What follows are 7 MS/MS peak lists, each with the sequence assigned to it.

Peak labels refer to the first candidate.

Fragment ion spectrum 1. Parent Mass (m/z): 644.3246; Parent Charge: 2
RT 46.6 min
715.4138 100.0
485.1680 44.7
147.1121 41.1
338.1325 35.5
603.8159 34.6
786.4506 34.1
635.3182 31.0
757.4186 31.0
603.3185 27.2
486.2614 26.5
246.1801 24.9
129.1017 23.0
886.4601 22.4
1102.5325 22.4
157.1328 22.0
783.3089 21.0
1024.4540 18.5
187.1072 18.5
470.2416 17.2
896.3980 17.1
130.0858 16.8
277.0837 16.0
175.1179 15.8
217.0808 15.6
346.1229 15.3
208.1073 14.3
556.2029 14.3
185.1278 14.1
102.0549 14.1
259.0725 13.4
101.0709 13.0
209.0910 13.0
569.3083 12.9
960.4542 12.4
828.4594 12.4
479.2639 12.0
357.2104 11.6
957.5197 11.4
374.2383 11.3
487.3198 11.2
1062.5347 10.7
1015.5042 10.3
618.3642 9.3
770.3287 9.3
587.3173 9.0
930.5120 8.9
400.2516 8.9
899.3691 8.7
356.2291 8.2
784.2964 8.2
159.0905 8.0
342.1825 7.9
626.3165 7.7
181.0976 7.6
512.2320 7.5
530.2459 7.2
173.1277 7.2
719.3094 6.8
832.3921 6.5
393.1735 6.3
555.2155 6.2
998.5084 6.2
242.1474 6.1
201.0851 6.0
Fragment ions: 147.1121 -> y1 +K, 246.1801 -> y2 +V, 374.2383 -> y3 +Q, 487.3198 -> y4 +L, 618.3642 -> y5 +M, 715.4138 -> y6 +P, 786.4506 -> y7 +A, 1062.5347 -> y9 +EM[+15.9949], 129.1017 -> y1-H2O, 130.0858 -> y1-NH3, 356.2291 -> y3-H2O, 357.2104 -> y3-NH3, 208.1073 -> b2-H2O, 209.0910 -> b2-NH3, 338.1325 -> b3-NH3, 485.1680 -> b4-NH3, 555.2155 -> b5-H2O, 556.2029 -> b5-NH3, 783.3089 -> b7-H2O, 784.2964 -> b7-NH3, 896.3980 -> b8-H2O, 1024.4540 -> b9-H2O, 101.0709 -> a1, 635.3182 -> prec-H2O^2+, 242.1474 -> internal LQ, 259.0725 -> internal EM[+15.9949]-H2O, 277.0837 -> internal EM[+15.9949], 342.1825 -> internal PML, 470.2416 -> internal PMLQ, 569.3083 -> internal PMLQV, 102.0549 -> E immonium
Possible sequences:
1. QPEM[+15.9949]APMLQVK (very high)
PTMs: oxidation on M4
Cleavages seen: 8 of 10
Species: Vibrio cholerae
Neutral mass: 1286.635 Da

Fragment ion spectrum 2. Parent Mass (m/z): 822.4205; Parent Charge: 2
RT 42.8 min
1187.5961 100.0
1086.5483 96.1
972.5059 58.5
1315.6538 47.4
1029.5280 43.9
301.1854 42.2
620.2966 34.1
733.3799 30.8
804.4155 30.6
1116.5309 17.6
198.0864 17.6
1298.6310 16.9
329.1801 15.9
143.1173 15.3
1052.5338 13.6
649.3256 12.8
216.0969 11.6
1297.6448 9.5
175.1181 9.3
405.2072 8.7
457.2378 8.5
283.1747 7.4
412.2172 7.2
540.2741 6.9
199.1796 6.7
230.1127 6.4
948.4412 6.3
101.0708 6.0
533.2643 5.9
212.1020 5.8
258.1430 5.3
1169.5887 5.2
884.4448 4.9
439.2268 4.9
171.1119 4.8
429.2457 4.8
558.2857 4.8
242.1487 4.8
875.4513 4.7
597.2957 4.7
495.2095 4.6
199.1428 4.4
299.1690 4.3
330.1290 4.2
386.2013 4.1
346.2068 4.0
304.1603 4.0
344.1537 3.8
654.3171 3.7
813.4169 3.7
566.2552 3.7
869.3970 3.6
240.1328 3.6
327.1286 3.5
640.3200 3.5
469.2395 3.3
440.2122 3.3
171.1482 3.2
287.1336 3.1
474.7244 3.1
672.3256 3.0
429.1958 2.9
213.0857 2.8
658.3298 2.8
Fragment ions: 175.1181 -> y1 +R, 304.1603 -> y2 +E, 405.2072 -> y3 +T, 533.2643 -> y4 +Q, 620.2966 -> y5 +S, 733.3799 -> y6 +L, 804.4155 -> y7 +A, 875.4513 -> y8 +A, 972.5059 -> y9 +P, 1029.5280 -> y10 +G, 1086.5483 -> y11 +G, 1187.5961 -> y12 +T, 1315.6538 -> y13 +Q, 658.3298 -> y13^2+, 216.0969 -> b3 +ASG, 329.1801 -> b4 +I, 457.2378 -> b5 +Q, 558.2857 -> b6 +T, 672.3256 -> b8 +GG, 287.1336 -> y2-NH3, 1169.5887 -> y12-H2O, 1297.6448 -> y13-H2O, 1298.6310 -> y13-NH3, 649.3256 -> y13-H2O^2+, 198.0864 -> b3-H2O, 439.2268 -> b5-H2O, 440.2122 -> b5-NH3, 540.2741 -> b6-H2O, 597.2957 -> b7-H2O, 654.3171 -> b8-H2O, 301.1854 -> a4, 429.2457 -> a5, 813.4169 -> prec-H2O^2+, 143.1173 -> internal GI-CO, 171.1119 -> internal GI, 212.1020 -> internal GGP, 230.1127 -> internal QT, 240.1328 -> internal PAA, 242.1487 -> internal IQ, 258.1430 -> internal SGI, 299.1690 -> internal GIQ, 344.1537 -> internal QTGG, 386.2013 -> internal SGIQ, 101.0708 -> Q immonium
Possible sequences:
1. ASGIQTGGPAALSQTER (very high)
PTMs: none
Cleavages seen: 14 of 16
Species: Vibrio cholerae
Neutral mass: 1642.826 Da

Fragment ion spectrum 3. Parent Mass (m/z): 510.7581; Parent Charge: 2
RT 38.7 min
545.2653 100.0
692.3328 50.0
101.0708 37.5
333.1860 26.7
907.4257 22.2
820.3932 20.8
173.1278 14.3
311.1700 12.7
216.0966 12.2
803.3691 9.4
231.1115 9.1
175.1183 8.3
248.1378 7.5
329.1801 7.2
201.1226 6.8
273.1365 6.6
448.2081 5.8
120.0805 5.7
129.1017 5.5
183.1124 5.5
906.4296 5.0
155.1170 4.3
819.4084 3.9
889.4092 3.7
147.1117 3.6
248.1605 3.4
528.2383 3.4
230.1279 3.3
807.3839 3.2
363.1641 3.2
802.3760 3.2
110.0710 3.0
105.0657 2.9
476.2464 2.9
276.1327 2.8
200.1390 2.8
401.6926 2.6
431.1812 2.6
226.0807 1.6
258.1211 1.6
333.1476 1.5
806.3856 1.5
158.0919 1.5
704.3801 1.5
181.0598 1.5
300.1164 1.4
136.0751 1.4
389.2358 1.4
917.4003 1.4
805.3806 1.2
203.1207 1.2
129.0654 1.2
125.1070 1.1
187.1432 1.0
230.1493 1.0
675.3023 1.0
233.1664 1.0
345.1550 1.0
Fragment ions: 175.1183 -> y1 +R, 333.1860 -> y3 +SA, 448.2081 -> y4 +D, 545.2653 -> y5 +P, 273.1365 -> y5^2+, 692.3328 -> y6 +F, 820.3932 -> y7 +Q, 907.4257 -> y8 +S, 201.1226 -> b2 +LS, 329.1801 -> b3 +Q, 476.2464 -> b4 +F, 158.0919 -> y1-NH3, 216.0966 -> y4-NH3^2+, 528.2383 -> y5-NH3, 675.3023 -> y6-NH3, 802.3760 -> y7-H2O, 803.3691 -> y7-NH3, 401.6926 -> y7-H2O^2+, 889.4092 -> y8-H2O, 183.1124 -> b2-H2O, 311.1700 -> b3-H2O, 173.1278 -> a2, 248.1378 -> internal QF-CO, 276.1327 -> internal QF, 300.1164 -> internal PDS, 345.1550 -> internal SQF-H2O, 363.1641 -> internal SQF, 101.0708 -> Q immonium, 120.0805 -> F immonium
Possible sequences:
1. LSQFPDSAR (very high)
PTMs: none
Cleavages seen: 7 of 8
Species: Vibrio cholerae
Neutral mass: 1019.502 Da

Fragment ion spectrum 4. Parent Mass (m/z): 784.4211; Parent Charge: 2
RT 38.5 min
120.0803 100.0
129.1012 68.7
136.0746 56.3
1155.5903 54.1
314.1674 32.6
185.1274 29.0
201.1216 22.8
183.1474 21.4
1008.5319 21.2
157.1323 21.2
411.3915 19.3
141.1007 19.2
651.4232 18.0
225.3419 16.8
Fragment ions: 1008.5319 -> y10, 1155.5903 -> y11 +F, 185.1274 -> b2 +AL, 314.1674 -> b3 +E, 129.1012 -> y1-H2O, 157.1323 -> a2, 120.0803 -> F immonium, 136.0746 -> Y immonium
Possible sequences:
1. ALEVFGYTLVAAGEK (high)
PTMs: none
Cleavages seen: 4 of 14
Species: Vibrio cholerae
Neutral mass: 1566.828 Da

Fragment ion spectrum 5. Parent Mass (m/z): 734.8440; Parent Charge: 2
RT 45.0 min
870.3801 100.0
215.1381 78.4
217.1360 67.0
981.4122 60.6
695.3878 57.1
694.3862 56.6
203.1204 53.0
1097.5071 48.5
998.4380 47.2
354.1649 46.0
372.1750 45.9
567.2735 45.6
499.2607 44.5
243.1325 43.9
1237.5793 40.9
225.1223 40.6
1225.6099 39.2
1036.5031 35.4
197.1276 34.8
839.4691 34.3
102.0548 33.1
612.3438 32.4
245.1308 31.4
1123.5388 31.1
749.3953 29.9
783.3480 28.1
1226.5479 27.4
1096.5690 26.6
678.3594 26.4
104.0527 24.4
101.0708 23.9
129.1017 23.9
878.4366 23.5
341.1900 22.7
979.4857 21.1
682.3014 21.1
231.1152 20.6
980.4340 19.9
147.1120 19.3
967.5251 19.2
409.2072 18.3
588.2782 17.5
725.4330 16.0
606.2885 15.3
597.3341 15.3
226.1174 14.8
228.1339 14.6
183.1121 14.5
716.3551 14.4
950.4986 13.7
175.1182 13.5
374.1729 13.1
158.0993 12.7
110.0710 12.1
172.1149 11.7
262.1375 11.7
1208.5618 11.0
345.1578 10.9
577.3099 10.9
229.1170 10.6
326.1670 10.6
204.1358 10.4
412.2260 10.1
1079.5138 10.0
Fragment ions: 147.1120 -> y1 +K, 262.1375 -> y2 +D, 409.2072 -> y3 +F, 567.2735 -> y5 +GT, 682.3014 -> y6 +D, 783.3480 -> y7 +T, 870.3801 -> y8 +S, 998.4380 -> y9 +Q, 1097.5071 -> y10 +V, 1226.5479 -> y11 +E, 243.1325 -> b2 +EL, 372.1750 -> b3 +E, 129.1017 -> y1-H2O, 980.4340 -> y9-H2O, 981.4122 -> y9-NH3, 225.1223 -> b2-H2O, 354.1649 -> b3-H2O, 102.0548 -> a1, 215.1381 -> a2, 228.1339 -> internal VQ, 229.1170 -> internal EV, 101.0708 -> Q immonium
Possible sequences:
1. ELEVQSTDGTFDK (very high)
PTMs: none
Cleavages seen: 10 of 12
Species: Vibrio cholerae
Neutral mass: 1467.673 Da

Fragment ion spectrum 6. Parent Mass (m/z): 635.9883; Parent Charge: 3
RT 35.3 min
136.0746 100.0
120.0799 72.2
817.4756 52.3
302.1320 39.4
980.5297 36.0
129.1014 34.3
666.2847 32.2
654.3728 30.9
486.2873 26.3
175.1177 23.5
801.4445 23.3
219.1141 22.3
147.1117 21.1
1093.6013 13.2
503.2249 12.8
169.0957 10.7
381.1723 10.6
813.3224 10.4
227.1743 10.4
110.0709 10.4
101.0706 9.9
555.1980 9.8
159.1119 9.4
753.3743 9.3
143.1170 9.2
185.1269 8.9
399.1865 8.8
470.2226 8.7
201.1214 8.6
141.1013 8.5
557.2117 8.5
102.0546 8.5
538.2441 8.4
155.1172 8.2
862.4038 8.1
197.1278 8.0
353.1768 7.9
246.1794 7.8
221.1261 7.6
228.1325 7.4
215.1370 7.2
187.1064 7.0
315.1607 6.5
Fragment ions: 147.1117 -> y1 +K, 246.1794 -> y2 +V, 817.4756 -> y8, 980.5297 -> y9 +Y, 503.2249 -> b5, 666.2847 -> b6 +Y, 813.3224 -> b7 +M[+15.9949], 129.1014 -> y1-H2O, 215.1370 -> y4-NH3^2+, 862.4038 -> b8-CH4SO, 219.1141 -> a2, 228.1325 -> internal VGA, 101.0706 -> Q immonium, 136.0746 -> Y immonium
Possible sequences:
1. M[+15.9949]VGAQYM[+15.9949]LYGNLSSIVK (high)
PTMs: oxidation on M1 and oxidation on M7
Cleavages seen: 7 of 16
Species: Vibrio cholerae
Neutral mass: 1904.943 Da

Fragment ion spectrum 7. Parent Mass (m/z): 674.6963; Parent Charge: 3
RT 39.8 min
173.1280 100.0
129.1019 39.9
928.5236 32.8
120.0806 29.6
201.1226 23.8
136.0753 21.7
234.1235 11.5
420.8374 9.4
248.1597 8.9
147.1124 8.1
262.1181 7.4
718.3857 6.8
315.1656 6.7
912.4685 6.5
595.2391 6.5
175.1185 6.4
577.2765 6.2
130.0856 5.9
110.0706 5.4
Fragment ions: 147.1124 -> y1 +K, 248.1597 -> y2 +T, 928.5236 -> y8, 201.1226 -> b2 +SL, 315.1656 -> b3 +N, 129.1019 -> y1-H2O, 130.0856 -> y1-NH3, 173.1280 -> a2, 234.1235 -> internal NF-CO, 262.1181 -> internal NF, 120.0806 -> F immonium
Possible sequences:
1. SLNFLDFEKPIVELETK (high)
PTMs: none
Cleavages seen: 5 of 16
Species: Vibrio cholerae
Neutral mass: 2021.067 Da

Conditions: Biological source: Vibrio cholerae O1 biovar El Tor str. N16961. Co-immunoprecipitation proteomics to identify proteins binding the small protein VcdP in Vibrio cholerae. Wild-type cells carrying an empty vector control or a SPA-tagged VcdP over-expression plasmid were pulled down with anti-FLAG antibody, in three replicates each. The sample: material: cell lysate immunoprecipitate; genotype: wild type with SPA-tagged vcdP over-expression plasmid; treatment: anti-FLAG pull-down; medium: LB; time: mid-log phase. Protease: trypsin. Spectra were acquired by HCD fragmentation; the instrument was Q Exactive Plus.